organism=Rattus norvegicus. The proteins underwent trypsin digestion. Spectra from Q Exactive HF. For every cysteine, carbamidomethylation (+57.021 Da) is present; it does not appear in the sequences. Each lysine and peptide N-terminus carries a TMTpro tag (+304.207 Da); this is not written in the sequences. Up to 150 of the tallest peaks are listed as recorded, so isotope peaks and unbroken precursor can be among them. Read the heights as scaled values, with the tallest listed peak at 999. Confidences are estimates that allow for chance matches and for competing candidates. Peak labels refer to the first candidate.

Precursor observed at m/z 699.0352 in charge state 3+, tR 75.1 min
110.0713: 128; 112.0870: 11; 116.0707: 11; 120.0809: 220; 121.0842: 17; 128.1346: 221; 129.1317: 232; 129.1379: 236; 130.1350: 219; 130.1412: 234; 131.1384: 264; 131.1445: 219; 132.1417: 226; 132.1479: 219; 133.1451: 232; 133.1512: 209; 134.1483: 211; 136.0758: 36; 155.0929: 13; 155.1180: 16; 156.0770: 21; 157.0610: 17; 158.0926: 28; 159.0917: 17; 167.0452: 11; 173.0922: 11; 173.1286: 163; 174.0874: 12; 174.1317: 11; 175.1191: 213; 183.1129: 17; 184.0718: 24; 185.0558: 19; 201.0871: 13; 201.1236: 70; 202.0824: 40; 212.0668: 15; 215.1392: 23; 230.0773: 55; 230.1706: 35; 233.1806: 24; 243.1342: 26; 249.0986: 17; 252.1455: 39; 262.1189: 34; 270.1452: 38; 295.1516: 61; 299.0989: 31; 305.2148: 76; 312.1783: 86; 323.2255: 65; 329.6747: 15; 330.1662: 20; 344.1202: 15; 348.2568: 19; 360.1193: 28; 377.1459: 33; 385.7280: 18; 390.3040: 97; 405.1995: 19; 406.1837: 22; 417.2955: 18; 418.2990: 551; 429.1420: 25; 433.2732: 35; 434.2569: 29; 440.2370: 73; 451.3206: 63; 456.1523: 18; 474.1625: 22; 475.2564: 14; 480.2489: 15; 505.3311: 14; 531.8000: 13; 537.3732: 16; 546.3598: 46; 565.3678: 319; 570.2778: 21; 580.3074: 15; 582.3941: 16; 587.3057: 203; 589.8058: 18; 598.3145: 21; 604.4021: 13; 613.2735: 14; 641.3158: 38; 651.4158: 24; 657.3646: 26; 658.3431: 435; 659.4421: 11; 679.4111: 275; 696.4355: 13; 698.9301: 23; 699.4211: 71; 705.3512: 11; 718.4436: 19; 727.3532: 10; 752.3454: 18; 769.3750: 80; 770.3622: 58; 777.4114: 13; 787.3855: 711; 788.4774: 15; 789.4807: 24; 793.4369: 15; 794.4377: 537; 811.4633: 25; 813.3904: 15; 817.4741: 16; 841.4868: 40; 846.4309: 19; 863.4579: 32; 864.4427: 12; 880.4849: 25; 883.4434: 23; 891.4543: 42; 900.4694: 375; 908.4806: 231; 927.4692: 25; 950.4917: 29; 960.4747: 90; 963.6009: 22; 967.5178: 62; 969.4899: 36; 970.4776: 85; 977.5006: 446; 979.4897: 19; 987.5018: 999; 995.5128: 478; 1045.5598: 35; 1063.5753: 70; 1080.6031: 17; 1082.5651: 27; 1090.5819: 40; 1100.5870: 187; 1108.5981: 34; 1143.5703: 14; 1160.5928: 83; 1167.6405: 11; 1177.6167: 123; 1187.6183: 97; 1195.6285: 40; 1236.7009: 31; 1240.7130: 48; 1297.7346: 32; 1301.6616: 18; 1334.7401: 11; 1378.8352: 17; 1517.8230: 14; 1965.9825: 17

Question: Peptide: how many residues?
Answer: Its length is 15 residues.

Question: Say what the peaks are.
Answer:
* 175.1191 = y(1) +R
* 312.1783 = y(2) +H
* 440.2370 = y(3) +Q
* 587.3057 = y(4) +F
* 658.3431 = y(5) +A
* 329.6747 = y(5)++
* 787.3855 = y(6) +E
* 900.4694 = y(7) +I
* 987.5018 = y(8) +S
* 1100.5870 = y(9) +L
* 1187.6183 = y(10) +S
* 1301.6616 = y(11) +N
* 418.2990 = b(1) +I
* 565.3678 = b(2) +F
* 679.4111 = b(3) +N
* 794.4377 = b(4) +D
* 908.4806 = b(5) +N
* 995.5128 = b(6) +S
* 1108.5981 = b(7) +L
* 1195.6285 = b(8) +S
* 158.0926 = y(1)-NH3
* 295.1516 = y(2)-NH3
* 570.2778 = y(4)-NH3
* 641.3158 = y(5)-NH3
* 769.3750 = y(6)-H2O
* 770.3622 = y(6)-NH3
* 883.4434 = y(7)-NH3
* 969.4899 = y(8)-H2O
* 970.4776 = y(8)-NH3
* 777.4114 = b(4)-NH3
* 891.4543 = b(5)-NH3
* 977.5006 = b(6)-H2O
* 1090.5819 = b(7)-H2O
* 1177.6167 = b(8)-H2O
* 390.3040 = a(1)
* 537.3732 = a(2)
* 651.4158 = a(3)
* 880.4849 = a(5)
* 967.5178 = a(6)
* 1080.6031 = a(7)
* 1167.6405 = a(8)
* 173.0922 = int(EA-CO)
* 173.1286 = int(SL-CO)
* 174.0874 = int(NS-CO)
* 183.1129 = int(SL-H2O)
* 184.0718 = int(NS-H2O)
* 201.0871 = int(EA)
* 201.1236 = int(SL)
* 202.0824 = int(NS)
* 215.1392 = int(IE-CO)
* 230.0773 = int(ND)
* 243.1342 = int(IE)
* 262.1189 = int(FN)
* 330.1662 = int(SIE)
* 344.1202 = int(NDN)
* 377.1459 = int(FND)
* 110.0713 = H immonium
* 112.0870 = R-NH3 immonium
* 120.0809 = F immonium
* 305.2148 = whole tag
* 128.1346 = tag reporter
* 129.1317 = tag reporter
* 129.1379 = tag reporter
* 130.1350 = tag reporter
* 130.1412 = tag reporter
* 131.1384 = tag reporter
* 131.1445 = tag reporter
* 132.1417 = tag reporter
* 132.1479 = tag reporter
* 133.1451 = tag reporter
* 133.1512 = tag reporter
* 134.1483 = tag reporter
* 121.0842 = F immonium 13C
* 174.1317 = int(SL-CO) 13C

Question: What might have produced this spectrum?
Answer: IFNDNSLSIEAFQHR (0.99)

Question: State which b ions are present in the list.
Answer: b1, b2, b3, b4, b5, b6, b7 and b8.

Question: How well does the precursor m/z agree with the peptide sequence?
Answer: The deviation from the calculated m/z of 699.0346 is +0.9 ppm.